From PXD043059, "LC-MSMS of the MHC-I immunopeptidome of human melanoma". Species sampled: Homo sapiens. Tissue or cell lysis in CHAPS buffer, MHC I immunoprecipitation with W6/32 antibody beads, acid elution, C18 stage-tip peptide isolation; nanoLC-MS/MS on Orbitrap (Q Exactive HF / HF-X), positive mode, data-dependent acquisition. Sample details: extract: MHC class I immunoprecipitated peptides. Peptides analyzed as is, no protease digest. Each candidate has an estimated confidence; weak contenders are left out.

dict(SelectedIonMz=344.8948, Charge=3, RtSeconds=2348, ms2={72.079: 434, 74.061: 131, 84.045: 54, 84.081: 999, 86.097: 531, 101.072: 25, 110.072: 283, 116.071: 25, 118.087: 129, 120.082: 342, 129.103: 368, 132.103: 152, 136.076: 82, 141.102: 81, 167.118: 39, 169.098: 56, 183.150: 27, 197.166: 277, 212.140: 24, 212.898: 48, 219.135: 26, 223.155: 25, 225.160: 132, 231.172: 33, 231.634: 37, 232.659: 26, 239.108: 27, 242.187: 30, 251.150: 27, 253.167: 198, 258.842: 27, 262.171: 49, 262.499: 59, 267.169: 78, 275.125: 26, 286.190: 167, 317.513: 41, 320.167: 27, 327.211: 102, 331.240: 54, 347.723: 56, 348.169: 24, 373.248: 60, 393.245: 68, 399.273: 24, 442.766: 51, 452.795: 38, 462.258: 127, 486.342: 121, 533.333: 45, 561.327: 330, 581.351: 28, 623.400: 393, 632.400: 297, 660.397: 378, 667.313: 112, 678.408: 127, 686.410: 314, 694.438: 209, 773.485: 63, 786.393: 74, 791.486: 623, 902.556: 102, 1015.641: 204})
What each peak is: 132.103 [y1], 231.172 [y2], 486.342 [y4], 623.400 [y5], 694.438 [y6], 347.723 [y6(2+)], 791.486 [y7], 452.795 [y8(2+)], 242.187 [b2], 225.160 [b2-17], 686.410 [b6-17], 462.258 [int(PAHR)], 561.327 [int(PAHRV)], 660.397 [int(PAHRVV)], 84.081 [imm(K-17)], 86.097 [imm(L/I)], 110.072 [imm(H)]
Peptide candidates:
1. KIPAHRVVL (confident, 99%)
Modifications: none | Matched intensity: 52% | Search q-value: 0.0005 | Protein: Kelch-like protein 7 (KLHL7, Q8IXQ5) | Position in protein: 54-62 | Protein's organism: Homo sapiens | Order taken from the database: R6-V7